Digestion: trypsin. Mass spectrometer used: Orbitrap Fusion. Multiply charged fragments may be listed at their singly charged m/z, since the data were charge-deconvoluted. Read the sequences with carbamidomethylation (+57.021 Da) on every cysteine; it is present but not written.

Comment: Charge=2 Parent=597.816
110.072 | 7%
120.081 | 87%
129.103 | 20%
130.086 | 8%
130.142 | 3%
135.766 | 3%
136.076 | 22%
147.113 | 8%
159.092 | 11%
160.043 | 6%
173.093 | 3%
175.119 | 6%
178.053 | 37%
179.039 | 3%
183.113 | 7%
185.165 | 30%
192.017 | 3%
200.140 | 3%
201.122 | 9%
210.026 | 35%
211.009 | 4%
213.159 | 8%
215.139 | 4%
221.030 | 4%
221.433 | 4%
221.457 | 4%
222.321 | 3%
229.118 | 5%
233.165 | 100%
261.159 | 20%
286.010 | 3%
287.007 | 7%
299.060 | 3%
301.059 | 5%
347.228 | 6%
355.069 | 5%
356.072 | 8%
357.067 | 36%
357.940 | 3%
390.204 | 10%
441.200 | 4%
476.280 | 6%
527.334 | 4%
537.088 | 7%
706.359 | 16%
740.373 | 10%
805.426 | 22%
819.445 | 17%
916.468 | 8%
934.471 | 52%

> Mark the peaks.
120.081 [immonium F], 129.103 [y1-18], 130.086 [y1-17], 147.113 [y1], 183.113 [internal-VT-18], 201.122 [internal-VT], 229.118 [internal-EV], 233.165 [a2], 261.159 [b2], 347.228 [y3], 390.204 [b3], 706.359 [y6], 805.426 [y7], 916.468 [y8-18], 934.471 [y8]

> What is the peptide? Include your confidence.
{"FIEVTEESLK": 0.99}

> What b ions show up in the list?
b2 and b3.

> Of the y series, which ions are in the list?
y1, y3, y6, y7 and y8.

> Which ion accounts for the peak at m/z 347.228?
It is y3 at m/z 347.228: the last 3 residues (SLK), charge 1+.